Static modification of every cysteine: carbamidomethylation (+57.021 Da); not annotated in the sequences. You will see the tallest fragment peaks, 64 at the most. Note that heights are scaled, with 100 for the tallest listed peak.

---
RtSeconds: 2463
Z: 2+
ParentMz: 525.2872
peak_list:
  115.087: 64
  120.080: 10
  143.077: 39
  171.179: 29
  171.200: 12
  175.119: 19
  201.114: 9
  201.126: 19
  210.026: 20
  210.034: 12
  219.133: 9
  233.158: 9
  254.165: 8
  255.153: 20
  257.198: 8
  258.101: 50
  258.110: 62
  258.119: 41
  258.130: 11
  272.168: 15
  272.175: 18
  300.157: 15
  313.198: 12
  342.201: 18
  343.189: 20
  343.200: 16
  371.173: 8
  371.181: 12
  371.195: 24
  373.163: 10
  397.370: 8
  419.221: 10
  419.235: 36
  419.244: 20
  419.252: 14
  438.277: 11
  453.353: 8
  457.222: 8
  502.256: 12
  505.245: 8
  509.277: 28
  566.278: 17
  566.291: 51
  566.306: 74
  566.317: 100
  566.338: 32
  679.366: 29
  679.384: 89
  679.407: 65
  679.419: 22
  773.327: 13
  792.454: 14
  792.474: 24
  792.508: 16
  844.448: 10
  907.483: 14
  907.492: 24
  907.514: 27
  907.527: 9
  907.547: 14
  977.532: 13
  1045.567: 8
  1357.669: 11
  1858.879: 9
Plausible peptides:
#1 AADLLFFPR - 90%
PTMs: none | Formula: C51H76N12O12 | Calculated monoisotopic mass: 1048.5706 Da | Matched intensity: 32% | Measured neutral mass: 1048.560 Da
Peaks accounted for:
m/z 115.087: a2
m/z 120.080: Imm-F
m/z 175.119: y1
m/z 254.165: y2-18
m/z 258.110: b3
m/z 272.175: y2
m/z 300.157: int. ADL
m/z 343.200: a4
m/z 371.195: b4
m/z 419.244: y3
m/z 566.306: y4
m/z 679.384: y5
m/z 792.474: y6
m/z 907.514: y7

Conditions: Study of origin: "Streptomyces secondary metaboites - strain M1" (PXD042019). Origin (species): Streptomyces globisporus. A Streptomyces globisporus isolate (strain M1) from the rhizosphere of a traditional medicinal plant was characterised as a source of antimicrobial secondary metabolites. Its intracellular proteome from mycelium of a three-day broth culture was profiled by a single label-free shotgun proteomics run. Digest: trypsin. For these measurements the instrument was TripleTOF 5600.